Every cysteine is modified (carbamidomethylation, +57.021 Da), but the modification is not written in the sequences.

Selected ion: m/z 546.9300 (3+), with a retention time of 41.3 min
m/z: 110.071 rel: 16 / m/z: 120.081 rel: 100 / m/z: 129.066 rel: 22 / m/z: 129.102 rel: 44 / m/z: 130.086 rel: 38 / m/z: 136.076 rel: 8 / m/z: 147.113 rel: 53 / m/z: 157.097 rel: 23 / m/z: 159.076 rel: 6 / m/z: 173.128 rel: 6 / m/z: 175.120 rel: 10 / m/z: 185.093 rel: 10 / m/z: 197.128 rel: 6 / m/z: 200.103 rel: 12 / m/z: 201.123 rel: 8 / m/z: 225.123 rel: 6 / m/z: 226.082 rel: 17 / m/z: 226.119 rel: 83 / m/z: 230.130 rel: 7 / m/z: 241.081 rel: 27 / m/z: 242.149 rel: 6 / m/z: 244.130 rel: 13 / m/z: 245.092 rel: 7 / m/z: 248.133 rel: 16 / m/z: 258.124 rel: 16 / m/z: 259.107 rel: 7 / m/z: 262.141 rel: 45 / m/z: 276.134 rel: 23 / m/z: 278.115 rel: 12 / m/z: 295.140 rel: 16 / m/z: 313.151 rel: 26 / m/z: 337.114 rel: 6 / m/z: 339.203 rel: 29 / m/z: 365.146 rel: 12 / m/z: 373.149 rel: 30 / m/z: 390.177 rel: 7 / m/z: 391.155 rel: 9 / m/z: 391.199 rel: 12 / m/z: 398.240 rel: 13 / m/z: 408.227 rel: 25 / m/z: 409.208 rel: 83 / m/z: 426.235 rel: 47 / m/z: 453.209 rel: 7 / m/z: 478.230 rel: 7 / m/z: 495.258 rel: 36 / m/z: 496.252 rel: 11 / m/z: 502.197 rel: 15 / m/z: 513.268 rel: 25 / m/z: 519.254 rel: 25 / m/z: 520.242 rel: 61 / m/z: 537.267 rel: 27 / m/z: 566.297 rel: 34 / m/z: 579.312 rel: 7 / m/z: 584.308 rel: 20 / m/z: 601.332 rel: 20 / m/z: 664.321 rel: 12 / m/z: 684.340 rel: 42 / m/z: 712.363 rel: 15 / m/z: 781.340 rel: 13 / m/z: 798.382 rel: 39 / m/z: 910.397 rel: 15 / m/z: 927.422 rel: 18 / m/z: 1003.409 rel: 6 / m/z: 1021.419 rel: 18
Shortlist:
1) SPQLSAQENFQFDK (confidence 0.98)
Calculated monoisotopic mass: 1637.7686 Da | Error: -0.2 ppm | Intensity explained: 76% | Cleavages seen: 12 of 13 | Protein: MTOR-associated protein MEAK7 (MEAK7, Q6P9B6) | Protein positions: 392-405 | Stretches of unproven order: S1-P2
Annotated peaks: 120.08 -> F immonium, 129.10 -> y1-H2O, 130.09 -> y1-NH3, 147.11 -> y1, 157.10 -> a2, 159.08 -> SA internal, 173.13 -> LS-CO internal, 185.09 -> b2, 200.10 -> AQ internal, 201.12 -> LS internal, 226.12 -> PQ internal, 242.15 -> QL internal, 244.13 -> y2-H2O, 262.14 -> y2, 276.13 -> FQ internal, 295.14 -> b3-H2O, 313.15 -> b3, 339.20 -> PQL internal, 390.18 -> NFQ internal, 391.20 -> y3-H2O, 398.24 -> a4, 408.23 -> b4-H2O, 409.21 -> y3, 426.24 -> b4, 495.26 -> b5-H2O, 513.27 -> b5, 519.25 -> y4-H2O, 520.24 -> y4-NH3, 537.27 -> y4, 566.30 -> b6-H2O, 584.31 -> b6, 684.34 -> y5, 712.36 -> b7, 798.38 -> y6, 910.40 -> y7-NH3, 927.42 -> y7

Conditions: In terms of species, the sample is from Homo sapiens. Dissociation method: HCD.